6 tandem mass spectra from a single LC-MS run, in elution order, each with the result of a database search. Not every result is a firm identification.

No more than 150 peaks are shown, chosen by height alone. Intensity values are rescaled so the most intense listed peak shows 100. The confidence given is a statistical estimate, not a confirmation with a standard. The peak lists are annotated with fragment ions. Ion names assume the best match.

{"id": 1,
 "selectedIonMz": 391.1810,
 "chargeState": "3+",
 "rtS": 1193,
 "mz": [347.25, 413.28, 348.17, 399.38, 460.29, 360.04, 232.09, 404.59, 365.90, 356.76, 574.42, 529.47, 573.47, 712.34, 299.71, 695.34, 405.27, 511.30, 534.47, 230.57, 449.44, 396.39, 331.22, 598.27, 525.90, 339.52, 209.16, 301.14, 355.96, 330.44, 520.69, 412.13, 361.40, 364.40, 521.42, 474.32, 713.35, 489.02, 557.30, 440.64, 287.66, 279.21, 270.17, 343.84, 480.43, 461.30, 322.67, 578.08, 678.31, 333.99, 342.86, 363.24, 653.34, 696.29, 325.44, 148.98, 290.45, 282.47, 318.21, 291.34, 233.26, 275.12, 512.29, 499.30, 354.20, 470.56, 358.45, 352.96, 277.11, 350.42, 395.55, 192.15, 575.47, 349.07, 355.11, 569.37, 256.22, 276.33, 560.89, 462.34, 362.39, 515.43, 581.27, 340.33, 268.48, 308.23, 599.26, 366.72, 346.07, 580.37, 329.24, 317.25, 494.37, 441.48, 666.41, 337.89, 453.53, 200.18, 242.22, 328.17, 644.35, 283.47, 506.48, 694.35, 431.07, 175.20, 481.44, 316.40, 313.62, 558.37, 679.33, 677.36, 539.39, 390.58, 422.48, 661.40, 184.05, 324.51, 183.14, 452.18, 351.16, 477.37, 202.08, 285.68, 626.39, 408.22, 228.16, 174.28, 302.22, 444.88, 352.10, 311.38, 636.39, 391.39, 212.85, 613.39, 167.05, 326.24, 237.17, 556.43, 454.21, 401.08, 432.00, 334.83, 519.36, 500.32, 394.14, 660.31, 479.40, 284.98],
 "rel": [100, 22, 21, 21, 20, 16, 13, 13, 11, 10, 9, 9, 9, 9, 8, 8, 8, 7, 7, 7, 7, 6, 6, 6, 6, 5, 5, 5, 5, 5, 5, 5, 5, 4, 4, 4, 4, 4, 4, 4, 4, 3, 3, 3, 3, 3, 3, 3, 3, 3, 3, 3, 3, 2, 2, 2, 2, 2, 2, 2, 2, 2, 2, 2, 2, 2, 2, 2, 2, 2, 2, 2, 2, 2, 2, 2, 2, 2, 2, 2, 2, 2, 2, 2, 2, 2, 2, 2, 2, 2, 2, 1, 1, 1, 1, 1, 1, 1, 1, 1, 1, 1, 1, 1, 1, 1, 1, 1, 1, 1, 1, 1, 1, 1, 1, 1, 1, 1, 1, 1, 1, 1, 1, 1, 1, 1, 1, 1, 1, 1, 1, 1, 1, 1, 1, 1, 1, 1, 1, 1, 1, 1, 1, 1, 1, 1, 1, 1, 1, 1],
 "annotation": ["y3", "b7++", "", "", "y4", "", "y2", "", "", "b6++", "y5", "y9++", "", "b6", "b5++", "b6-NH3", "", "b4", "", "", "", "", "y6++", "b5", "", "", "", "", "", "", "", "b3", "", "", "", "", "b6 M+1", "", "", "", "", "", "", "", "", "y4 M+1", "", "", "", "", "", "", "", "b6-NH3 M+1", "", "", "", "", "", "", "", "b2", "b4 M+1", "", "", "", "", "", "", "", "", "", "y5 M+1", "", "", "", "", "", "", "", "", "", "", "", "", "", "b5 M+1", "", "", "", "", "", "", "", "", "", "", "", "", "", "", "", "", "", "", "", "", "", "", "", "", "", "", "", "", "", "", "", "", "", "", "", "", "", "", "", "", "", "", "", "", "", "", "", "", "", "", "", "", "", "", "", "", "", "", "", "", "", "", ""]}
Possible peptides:
1) NC(cam)HVSNLN(deam)GR | 98%

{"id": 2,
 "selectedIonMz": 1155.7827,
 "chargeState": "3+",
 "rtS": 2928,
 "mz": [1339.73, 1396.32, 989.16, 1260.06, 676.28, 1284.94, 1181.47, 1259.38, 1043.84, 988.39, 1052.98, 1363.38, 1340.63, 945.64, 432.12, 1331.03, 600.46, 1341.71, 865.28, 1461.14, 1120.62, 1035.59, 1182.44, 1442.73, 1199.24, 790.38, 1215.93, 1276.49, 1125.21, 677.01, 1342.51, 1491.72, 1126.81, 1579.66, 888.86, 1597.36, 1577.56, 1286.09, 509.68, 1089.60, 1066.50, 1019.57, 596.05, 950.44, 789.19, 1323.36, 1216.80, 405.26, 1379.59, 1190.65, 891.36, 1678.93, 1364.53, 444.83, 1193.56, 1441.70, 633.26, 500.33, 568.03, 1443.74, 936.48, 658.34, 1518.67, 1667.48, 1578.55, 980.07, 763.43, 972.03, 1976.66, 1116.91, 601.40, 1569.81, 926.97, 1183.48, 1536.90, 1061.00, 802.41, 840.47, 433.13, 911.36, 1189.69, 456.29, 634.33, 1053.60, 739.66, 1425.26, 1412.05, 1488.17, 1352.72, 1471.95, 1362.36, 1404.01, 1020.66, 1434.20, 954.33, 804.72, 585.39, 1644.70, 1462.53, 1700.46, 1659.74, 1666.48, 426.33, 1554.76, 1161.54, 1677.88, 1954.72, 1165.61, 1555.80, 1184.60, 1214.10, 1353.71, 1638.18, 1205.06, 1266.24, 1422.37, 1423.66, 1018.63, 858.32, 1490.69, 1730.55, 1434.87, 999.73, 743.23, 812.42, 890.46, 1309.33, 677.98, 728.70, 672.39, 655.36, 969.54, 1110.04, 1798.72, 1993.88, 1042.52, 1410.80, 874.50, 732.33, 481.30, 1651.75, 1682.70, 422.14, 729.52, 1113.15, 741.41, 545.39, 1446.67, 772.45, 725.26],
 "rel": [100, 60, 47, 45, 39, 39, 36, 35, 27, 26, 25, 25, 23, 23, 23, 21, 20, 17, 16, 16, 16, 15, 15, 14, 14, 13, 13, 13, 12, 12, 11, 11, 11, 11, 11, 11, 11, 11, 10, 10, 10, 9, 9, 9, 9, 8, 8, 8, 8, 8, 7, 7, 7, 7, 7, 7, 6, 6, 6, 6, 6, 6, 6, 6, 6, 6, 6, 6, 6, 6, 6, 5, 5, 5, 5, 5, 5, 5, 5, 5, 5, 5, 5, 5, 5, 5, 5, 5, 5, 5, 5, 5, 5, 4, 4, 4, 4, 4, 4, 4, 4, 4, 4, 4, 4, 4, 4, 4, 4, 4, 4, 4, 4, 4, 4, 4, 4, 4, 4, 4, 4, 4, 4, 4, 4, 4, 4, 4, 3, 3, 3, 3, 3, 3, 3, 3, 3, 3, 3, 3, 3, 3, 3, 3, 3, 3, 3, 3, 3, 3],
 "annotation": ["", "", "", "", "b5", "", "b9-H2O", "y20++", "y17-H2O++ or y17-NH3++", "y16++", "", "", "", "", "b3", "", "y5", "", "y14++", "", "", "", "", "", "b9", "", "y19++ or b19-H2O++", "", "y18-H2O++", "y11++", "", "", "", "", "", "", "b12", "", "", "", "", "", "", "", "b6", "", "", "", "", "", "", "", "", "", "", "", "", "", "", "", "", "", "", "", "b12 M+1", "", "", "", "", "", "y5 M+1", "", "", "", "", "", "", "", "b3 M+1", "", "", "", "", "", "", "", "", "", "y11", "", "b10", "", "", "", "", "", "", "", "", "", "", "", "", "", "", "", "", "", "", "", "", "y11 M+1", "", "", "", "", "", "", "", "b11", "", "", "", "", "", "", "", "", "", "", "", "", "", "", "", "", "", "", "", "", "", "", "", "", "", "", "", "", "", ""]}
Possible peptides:
1) C(pyrocam)QC(cam)DELC(cam)SYYQSC(cam)C(cam)TDYTAEC(cam)KPQVTR | 70%

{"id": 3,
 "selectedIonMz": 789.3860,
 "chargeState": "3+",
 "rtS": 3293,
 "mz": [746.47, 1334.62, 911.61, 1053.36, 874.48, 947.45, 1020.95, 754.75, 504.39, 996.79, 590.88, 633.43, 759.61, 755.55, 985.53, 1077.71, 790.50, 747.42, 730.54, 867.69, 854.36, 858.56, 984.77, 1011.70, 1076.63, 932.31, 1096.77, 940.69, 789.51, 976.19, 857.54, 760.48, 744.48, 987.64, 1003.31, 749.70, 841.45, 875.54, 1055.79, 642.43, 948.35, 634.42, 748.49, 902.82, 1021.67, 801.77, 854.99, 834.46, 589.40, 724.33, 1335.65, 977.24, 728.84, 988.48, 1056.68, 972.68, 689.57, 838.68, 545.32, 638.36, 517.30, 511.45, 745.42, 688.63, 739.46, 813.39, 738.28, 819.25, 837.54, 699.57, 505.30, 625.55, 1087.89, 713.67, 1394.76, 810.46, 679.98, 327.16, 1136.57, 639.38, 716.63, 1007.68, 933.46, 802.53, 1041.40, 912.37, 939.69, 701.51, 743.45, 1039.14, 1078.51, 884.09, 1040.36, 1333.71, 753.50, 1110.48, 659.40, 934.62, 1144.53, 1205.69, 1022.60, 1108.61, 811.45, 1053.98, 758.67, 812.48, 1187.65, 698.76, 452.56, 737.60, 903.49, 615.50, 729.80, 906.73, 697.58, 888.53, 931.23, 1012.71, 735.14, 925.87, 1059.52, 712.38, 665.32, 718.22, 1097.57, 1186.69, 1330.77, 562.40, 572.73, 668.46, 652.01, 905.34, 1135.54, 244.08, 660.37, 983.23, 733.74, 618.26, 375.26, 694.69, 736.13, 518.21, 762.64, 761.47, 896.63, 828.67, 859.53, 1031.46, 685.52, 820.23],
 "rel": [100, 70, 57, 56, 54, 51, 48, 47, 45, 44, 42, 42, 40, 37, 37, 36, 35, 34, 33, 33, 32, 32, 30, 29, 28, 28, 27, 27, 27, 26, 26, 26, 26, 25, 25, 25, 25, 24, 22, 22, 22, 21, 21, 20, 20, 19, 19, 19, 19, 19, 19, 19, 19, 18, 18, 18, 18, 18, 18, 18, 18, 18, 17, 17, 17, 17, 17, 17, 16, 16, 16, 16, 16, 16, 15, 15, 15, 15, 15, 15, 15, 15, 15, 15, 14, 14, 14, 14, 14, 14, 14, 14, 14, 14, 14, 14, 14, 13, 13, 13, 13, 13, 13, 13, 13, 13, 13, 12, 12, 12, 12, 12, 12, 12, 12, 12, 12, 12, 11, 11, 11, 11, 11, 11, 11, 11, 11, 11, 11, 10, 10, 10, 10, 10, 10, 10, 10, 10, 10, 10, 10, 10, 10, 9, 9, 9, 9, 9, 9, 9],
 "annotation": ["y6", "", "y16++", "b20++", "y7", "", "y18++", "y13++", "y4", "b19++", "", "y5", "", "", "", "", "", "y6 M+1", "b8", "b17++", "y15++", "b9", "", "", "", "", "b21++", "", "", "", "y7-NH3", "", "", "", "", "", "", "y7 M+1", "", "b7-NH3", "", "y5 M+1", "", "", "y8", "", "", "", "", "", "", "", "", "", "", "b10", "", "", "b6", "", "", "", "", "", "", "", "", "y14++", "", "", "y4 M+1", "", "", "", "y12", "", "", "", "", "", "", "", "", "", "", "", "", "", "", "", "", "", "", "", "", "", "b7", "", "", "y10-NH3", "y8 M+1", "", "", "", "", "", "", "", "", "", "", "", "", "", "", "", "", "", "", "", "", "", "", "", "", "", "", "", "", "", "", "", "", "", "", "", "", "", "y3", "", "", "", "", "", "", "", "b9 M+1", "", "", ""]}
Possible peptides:
1) AALAAFNAQNN(deam)GSNFQLEEISR | 75%
2) AALAAFNAQNNGSN(deam)FQLEEISR | 15%

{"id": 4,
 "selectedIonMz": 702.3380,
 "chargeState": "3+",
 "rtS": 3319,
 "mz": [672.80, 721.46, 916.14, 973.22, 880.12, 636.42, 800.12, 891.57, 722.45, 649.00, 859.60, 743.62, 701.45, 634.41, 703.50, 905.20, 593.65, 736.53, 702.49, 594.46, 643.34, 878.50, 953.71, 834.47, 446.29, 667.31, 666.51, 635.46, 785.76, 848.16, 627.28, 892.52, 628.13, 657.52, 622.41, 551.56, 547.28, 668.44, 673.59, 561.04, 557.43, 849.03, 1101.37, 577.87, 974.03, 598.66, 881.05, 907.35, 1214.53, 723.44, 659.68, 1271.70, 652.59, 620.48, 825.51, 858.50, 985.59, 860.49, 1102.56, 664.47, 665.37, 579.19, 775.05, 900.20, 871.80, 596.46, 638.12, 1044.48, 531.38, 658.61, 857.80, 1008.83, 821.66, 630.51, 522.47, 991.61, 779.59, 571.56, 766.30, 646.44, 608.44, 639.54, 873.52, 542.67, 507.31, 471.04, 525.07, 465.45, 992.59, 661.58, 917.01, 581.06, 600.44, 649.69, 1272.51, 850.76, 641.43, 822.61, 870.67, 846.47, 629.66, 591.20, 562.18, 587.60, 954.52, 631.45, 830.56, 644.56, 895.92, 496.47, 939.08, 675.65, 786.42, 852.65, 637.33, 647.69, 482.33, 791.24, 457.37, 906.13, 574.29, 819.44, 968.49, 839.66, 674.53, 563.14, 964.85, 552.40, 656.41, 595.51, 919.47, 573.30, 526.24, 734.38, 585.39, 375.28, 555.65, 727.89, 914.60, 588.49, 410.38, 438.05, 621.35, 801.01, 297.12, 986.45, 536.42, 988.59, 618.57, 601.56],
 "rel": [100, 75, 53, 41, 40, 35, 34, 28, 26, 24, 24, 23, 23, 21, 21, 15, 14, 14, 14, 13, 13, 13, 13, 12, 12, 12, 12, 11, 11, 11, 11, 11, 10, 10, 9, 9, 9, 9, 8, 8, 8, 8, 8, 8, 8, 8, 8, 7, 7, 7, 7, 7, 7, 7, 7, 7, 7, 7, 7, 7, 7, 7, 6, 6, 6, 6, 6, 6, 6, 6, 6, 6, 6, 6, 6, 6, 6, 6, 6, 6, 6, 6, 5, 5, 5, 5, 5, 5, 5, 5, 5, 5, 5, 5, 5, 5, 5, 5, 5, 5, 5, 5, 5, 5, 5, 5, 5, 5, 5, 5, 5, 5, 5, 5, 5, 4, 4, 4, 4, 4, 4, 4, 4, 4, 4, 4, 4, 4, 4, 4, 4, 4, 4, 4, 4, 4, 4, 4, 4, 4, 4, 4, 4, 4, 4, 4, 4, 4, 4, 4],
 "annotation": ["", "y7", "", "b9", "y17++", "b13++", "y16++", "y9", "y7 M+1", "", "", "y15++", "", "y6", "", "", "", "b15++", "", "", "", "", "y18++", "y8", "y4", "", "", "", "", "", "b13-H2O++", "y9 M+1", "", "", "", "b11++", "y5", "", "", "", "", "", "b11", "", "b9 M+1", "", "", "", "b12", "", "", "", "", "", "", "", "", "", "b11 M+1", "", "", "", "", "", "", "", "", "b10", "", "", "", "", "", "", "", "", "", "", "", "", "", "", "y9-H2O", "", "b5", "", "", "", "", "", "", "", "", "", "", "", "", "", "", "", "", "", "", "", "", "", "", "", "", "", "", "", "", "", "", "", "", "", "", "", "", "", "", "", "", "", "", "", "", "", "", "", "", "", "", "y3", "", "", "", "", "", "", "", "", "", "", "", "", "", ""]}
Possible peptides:
1) AGAFC(cam)LSEDAGLGISSTASLR with a sodium ion in place of a proton (+21.982 Da); the site is not settled | 90%

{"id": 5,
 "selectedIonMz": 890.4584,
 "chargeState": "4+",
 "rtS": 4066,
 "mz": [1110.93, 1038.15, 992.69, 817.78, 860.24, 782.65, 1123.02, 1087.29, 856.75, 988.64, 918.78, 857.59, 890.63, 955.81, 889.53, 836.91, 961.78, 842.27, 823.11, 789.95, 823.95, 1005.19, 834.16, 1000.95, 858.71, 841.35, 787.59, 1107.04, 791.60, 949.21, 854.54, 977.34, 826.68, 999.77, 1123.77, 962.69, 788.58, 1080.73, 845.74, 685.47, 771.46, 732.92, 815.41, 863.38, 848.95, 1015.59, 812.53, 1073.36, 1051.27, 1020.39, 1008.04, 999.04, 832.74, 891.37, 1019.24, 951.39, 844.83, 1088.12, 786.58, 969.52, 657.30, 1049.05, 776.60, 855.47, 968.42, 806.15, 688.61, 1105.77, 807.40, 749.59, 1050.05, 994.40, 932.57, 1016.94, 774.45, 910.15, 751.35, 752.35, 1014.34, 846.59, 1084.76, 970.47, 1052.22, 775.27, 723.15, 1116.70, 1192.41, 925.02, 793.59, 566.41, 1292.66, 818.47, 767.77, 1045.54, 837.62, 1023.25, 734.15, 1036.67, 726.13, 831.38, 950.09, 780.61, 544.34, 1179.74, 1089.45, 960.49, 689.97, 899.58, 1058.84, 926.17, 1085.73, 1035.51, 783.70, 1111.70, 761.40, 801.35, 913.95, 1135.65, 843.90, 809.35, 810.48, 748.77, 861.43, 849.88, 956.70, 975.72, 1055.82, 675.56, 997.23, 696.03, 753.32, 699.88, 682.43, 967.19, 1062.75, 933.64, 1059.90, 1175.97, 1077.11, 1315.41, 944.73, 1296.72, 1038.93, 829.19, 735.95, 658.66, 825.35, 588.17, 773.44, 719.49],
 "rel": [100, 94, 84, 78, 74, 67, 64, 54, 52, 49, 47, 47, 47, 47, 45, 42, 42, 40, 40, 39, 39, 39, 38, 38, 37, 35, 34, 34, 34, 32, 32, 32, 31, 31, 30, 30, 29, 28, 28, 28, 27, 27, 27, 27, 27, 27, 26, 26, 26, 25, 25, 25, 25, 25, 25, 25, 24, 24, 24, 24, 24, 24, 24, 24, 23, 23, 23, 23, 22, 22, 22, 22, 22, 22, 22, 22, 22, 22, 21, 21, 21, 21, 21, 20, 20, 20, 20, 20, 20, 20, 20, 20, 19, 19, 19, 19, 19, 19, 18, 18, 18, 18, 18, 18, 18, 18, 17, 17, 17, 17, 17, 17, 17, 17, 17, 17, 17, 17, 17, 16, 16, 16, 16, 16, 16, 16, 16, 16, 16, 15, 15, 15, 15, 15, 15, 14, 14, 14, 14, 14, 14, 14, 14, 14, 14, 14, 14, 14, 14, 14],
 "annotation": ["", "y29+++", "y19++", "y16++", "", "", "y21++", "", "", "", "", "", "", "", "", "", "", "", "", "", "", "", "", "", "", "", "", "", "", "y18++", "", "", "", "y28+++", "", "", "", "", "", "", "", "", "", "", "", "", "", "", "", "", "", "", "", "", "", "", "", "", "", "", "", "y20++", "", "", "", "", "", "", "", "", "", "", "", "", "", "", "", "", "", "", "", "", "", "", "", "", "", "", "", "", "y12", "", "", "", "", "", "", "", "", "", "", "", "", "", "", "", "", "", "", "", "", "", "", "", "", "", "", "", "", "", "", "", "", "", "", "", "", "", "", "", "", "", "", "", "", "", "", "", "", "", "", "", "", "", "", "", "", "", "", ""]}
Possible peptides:
1) EVAFDLEIPKTAFISDFAVTADGNAFIGDIKDK picked at isotope +1 | 99%

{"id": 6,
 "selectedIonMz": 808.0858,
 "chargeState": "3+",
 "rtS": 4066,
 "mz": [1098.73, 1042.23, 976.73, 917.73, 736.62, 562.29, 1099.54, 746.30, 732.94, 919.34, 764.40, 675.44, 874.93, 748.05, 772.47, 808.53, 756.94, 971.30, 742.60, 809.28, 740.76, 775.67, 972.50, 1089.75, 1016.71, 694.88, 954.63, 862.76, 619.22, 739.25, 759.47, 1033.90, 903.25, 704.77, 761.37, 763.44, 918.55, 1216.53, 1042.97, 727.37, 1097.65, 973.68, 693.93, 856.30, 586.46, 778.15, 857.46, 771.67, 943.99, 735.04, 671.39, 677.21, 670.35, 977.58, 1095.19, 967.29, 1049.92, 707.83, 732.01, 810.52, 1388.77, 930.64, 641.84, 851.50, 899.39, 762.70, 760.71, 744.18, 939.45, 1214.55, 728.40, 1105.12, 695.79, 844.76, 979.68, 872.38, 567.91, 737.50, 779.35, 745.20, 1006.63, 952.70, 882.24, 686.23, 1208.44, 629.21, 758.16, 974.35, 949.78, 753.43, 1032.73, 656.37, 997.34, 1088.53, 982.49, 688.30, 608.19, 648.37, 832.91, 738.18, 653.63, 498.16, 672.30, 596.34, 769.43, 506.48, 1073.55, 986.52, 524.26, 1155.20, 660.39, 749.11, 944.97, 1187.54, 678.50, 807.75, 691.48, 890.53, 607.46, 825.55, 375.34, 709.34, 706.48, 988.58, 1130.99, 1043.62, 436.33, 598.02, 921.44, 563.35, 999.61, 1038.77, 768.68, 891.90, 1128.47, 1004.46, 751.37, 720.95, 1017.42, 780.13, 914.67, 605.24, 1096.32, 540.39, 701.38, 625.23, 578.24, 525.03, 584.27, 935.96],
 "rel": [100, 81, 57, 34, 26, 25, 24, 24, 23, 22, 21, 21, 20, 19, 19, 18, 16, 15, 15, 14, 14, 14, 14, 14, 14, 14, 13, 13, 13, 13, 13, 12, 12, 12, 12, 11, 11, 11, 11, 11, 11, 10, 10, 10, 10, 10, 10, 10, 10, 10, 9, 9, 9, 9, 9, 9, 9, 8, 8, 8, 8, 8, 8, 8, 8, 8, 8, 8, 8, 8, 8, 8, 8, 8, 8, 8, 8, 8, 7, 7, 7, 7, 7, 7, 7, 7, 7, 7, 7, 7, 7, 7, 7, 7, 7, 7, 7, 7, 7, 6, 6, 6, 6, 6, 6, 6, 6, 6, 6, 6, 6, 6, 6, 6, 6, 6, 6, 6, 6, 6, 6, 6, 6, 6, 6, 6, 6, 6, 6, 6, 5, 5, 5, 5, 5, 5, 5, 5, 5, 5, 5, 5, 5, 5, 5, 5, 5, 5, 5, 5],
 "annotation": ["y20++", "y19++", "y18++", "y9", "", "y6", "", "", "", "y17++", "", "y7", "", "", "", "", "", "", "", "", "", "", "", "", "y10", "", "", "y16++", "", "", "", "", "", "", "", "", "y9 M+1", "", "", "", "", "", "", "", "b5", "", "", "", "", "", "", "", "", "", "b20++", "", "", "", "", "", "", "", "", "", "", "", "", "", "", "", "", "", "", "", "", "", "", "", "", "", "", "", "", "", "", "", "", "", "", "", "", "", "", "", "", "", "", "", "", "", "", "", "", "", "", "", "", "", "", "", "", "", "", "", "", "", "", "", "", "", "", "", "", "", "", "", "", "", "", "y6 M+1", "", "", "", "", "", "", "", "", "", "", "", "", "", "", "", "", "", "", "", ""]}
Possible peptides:
1) ILLMDLNEEDPTVLELGITGSK with a sodium ion in place of a proton (+21.982 Da); the site is not settled | 90%

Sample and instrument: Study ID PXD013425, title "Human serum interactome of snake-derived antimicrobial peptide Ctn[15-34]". Organism: Homo sapiens. Sample details: material: serum; extract: affinity purification. Digest: trypsin. Instrument: LTQ Orbitrap Velos (fragmentation by CID). Fragments were measured at unit resolution, so match them within 0.5 m/z.